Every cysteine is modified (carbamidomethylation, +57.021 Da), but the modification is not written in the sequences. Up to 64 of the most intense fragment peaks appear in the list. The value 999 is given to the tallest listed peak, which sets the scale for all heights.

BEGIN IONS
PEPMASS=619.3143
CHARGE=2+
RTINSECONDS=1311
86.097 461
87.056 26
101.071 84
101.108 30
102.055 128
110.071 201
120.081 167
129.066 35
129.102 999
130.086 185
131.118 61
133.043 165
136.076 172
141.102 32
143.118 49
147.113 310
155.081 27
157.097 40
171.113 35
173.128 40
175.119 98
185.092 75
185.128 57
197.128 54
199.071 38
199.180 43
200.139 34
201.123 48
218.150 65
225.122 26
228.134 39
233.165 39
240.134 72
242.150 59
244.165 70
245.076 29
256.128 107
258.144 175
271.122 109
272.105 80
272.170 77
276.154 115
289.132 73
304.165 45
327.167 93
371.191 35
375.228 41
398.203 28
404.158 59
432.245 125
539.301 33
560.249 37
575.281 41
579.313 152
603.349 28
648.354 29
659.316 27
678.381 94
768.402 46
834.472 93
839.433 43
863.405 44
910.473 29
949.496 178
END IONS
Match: CKDGVVFGVEK (prob. 0.99)
PTMs: only the fixed ones; Formula: C54H88N14O17S; Precursor mass error: -2.6 ppm; Cleavages seen: 9 of 10; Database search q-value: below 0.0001; Source protein: Proteasome subunit alpha type-3 (PSMA3, P25788); Location: 42-52; Taxon: Homo sapiens; Precursor neutral mass: 1236.614 Da; Residues whose order the peaks leave open: G4-V5
Matched peaks:
ion	m/z
y1	147.113
y2	276.154
y4	432.245
y5	579.313
y6	678.381
y8	834.472
y9	949.496
y10^2+	539.301
b2	289.132
b3	404.158
b5	560.249
b6	659.316
b8	863.405
y1-18	129.102
y1-17	130.086
y2-18	258.144
b2-18	271.122
b2-17	272.105
a1	133.043
int(VFG)	304.165
int(DGVV)	371.191
Imm-K	101.108
Imm-E	102.055
Imm-F	120.081

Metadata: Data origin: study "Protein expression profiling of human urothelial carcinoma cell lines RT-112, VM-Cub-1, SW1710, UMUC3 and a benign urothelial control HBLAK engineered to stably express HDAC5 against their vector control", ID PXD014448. The sample originates from Homo sapiens. Experimental condition: strain: UM-UC-3; material: cultured cells; genotype: empty vector control; health: urothelial carcinoma; medium: DMEM GlutaMAX with 10% fetal calf serum. The protein sample was treated with trypsin for digestion. Run on Q Exactive, fragmented with HCD.